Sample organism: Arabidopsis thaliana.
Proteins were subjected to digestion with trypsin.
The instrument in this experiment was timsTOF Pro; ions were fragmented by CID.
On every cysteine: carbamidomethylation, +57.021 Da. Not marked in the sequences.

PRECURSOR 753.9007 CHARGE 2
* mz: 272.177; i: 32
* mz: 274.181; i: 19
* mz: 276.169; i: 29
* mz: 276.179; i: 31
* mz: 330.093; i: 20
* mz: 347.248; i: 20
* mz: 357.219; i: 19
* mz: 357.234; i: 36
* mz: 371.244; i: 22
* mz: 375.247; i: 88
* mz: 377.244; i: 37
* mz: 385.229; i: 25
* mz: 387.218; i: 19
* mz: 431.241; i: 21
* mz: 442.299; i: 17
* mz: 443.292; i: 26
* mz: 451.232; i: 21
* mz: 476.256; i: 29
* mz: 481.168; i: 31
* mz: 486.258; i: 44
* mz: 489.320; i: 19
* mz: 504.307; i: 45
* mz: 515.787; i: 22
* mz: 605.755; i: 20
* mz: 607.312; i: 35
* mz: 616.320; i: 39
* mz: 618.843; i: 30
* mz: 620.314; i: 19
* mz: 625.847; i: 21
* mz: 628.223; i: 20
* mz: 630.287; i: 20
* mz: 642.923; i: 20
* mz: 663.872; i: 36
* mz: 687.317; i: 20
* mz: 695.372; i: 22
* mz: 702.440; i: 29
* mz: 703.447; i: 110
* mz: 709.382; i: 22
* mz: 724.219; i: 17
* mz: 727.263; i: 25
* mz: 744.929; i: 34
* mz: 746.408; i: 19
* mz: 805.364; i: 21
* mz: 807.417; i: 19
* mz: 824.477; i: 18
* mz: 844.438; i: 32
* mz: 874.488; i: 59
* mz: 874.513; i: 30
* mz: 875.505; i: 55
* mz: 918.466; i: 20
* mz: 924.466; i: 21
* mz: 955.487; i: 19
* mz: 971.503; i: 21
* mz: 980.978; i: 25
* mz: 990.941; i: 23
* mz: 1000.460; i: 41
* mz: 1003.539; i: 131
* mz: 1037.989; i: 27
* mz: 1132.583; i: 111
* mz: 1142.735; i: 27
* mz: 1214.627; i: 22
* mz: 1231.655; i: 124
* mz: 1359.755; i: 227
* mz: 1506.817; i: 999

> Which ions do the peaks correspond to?
- 272.177: y2
- 371.244: y3
- 702.440: y6
- 874.488: y8
- 1003.539: y9
- 1132.583: y10
- 1231.655: y11
- 616.320: y11^2+
- 1359.755: y12
- 276.169: b2
- 375.247: b3
- 805.364: b7
- 918.466: b8
- 1214.627: y11-NH3
- 607.312: y11-H2O^2+
- 357.234: b3-H2O
- 451.232: b8-NH3^2+
- 347.248: a3
- 1506.817: prec
- 357.219: int(KVE)
- 486.258: int(KVEE)

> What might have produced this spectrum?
{"FKVEEGDIFAVPR": "very strong, 99%"}

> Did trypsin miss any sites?
The chain stayed uncut after K2, which makes 1.